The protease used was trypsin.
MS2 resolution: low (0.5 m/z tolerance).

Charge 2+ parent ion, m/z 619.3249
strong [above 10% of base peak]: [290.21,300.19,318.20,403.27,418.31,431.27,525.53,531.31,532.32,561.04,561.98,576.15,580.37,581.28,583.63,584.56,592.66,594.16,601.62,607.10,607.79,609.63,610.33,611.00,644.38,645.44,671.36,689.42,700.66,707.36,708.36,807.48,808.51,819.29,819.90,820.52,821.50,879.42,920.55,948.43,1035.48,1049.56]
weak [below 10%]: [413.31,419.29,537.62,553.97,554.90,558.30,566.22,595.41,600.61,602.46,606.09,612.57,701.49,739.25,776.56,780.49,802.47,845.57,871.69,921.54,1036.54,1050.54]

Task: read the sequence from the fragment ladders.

The precursor is at m/z 619.3249, its charge is 2+, and its neutral mass is 1236.635 Da.

We read the y series from the C-terminus, starting from water plus a proton (19.018):
y? 418.31: +399.29 = an unread stretch
y? 531.31: +113.00 = L/I
y? 644.38: +113.07 = L/I
y? 807.48: +163.10 = Y
y? 920.55: +113.07 = L/I
y? 1049.56: +129.01 = E
The gap from the last y ion to the whole peptide (MH+) is 188.08, which corresponds to a mass that would fit G + M, or S + T

b series read N-terminus first; origin at a proton (1.007):
b? 318.20: +317.19 = a mass that would fit M + W
b? 431.27: +113.07 = L/I
b? 707.36: +276.09 = a mass that would fit E + F, or E + M(+15.99), or L/I + Y
b? 820.52: +113.16 = L/I
b? 948.43: +127.91 = K/Q
From: last b ion; to: whole peptide (MH+ - H2O); difference: 271.20 = a mass that would fit D + R

Putting the steps together: [188.08 Da]ELYLL(K/Q)[271.20 Da]. This is not a full sequence. Leu and Ile weigh the same, so both are written L.

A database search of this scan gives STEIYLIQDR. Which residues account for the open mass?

ST accounts for the 188.08 gap (calc. 188.080).
DR accounts for the 271.20 gap (calc. 271.128).
Its calculated mass is 1236.635 Da, and the precursor gives 1236.635.

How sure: 0.99
Fragment matches: {"y2 or a3": 290.21, "b3-18": 300.19, "b3": 318.20, "a4": 403.27, "b4-18": 413.31, "y3": 418.31, "y3+i": 419.29, "b4": 431.27, "y8(2+)": 525.53, "y4": 531.31, "y4+i": 532.32, "prec-18(2+)": 610.33, "y5": 644.38, "y5+i": 645.44, "b6-18": 689.42, "b6": 707.36, "b6+i": 708.36, "b7-18": 802.47, "y6": 807.48, "y6+i": 808.51, "b7": 820.52, "b7+i": 821.50, "y7": 920.55, "y7+i": 921.54, "b8": 948.43, "y8": 1049.56, "y8+i": 1050.54}